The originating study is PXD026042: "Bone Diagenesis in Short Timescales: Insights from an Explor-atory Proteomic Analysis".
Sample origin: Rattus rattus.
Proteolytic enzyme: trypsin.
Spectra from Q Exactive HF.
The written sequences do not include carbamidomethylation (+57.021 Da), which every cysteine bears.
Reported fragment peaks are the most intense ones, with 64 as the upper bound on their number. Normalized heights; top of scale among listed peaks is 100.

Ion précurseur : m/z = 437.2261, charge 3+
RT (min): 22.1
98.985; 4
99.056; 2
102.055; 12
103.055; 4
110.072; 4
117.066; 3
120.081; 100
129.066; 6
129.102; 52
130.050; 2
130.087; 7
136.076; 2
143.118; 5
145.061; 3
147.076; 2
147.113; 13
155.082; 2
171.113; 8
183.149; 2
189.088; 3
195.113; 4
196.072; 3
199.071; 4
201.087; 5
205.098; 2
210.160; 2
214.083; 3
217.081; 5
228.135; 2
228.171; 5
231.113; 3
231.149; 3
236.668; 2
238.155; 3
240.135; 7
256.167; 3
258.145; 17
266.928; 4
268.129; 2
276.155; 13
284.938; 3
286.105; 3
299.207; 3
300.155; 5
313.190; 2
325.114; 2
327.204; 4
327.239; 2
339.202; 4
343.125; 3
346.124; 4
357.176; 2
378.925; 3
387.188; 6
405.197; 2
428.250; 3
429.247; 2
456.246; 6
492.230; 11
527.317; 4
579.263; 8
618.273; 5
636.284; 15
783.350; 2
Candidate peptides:
1. VKVAEFGSSEEK - very strong
PTMs: none | Mass error: +0.2 ppm | Backbone bonds with an ion: 9 of 11 | Protein match: Osteopontin (Spp1, P08721) | Residues: 19-30 | Precursor neutral mass: 1308.656 Da | Termini: one end was not made by the enzyme | Order not fixed by the main ion series: V1-K2, A4-E5
Assigned peaks:
120.08: Imm-F
129.10: y1-H2O
258.15: y2-H2O
636.28: y6
147.11: y1
276.16: y2
102.06: Imm-E
492.23: y4
171.11: internal VA
579.26: y5
130.09: y1-NH3
387.19: y3-H2O
300.16: internal VAE
618.27: y6-H2O
217.08: internal SE
201.09: internal AE
143.12: internal VA-CO
228.17: b2
199.07: internal SE-H2O
527.32: b5
346.12: internal SEE
428.25: internal KVAE
117.07: internal GS-CO
189.09: internal SE-CO
145.06: internal GS
299.21: internal KVA
405.20: y3
205.10: internal FG
783.35: y7
210.16: b2-H2O
327.24: b3